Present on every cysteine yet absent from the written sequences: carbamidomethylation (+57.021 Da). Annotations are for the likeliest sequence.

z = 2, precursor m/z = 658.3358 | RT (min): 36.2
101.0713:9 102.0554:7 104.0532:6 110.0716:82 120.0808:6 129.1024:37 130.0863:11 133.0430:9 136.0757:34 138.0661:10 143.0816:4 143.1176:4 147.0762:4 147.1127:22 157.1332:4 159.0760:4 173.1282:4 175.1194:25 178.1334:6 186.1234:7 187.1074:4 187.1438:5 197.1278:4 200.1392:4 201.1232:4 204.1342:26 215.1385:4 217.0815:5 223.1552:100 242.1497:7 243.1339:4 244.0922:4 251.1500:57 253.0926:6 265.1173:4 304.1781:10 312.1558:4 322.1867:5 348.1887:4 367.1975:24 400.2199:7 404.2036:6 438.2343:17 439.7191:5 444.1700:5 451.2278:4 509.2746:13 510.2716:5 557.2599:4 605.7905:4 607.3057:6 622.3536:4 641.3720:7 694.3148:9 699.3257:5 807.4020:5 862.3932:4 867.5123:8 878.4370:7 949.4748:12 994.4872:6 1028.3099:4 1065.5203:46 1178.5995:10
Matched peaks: {"147.1127": "y1 +K", "204.1342": "y2 +G", "367.1975": "y3 +Y", "438.2343": "y4 +A", "509.2746": "y5 +A", "622.3536": "y6 +I", "994.4872": "y9 +ENE", "1065.5203": "y10 +A", "1178.5995": "y11 +I", "251.1500": "b2 +HI", "322.1867": "b3 +A", "451.2278": "b4 +E", "694.3148": "b6 +NE", "807.4020": "b7 +I", "404.2036": "b7^2", "878.4370": "b8 +A", "439.7191": "b8^2", "949.4748": "b9 +A", "129.1024": "y1-18", "130.0863": "y1-17", "186.1234": "y2-18", "187.1074": "y2-17", "304.1781": "b3-18", "223.1552": "a2", "143.0816": "int(AA)", "215.1385": "int(EI-28)", "243.1339": "int(EI)", "244.0922": "int(EN)", "444.1700": "int(AENE)", "102.0554": "imm. E", "110.0716": "imm. H", "136.0757": "imm. Y"}
Top candidate: HIAENEIAAYGK
Estimated confidence: 99%
Alternatives: none
Modified residues: none
Chemical formula: C58H90N16O19
From protein: Ankyrin repeat protein 1 (GL50803_0027925, A8B440)
Residues: 564-575

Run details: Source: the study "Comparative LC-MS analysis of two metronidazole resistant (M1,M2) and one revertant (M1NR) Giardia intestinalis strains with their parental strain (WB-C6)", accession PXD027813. The sample under study is from Giardia lamblia ATCC 50803. Experimental condition: material: trophozoite cells; medium: TYI-S-33; strain: WB-C6; genotype: parental, metronidazole sensitive. Proteins were cut into peptides with trypsin. The peptide ions were fragmented by HCD; the mass spectrometer was Q Exactive Plus.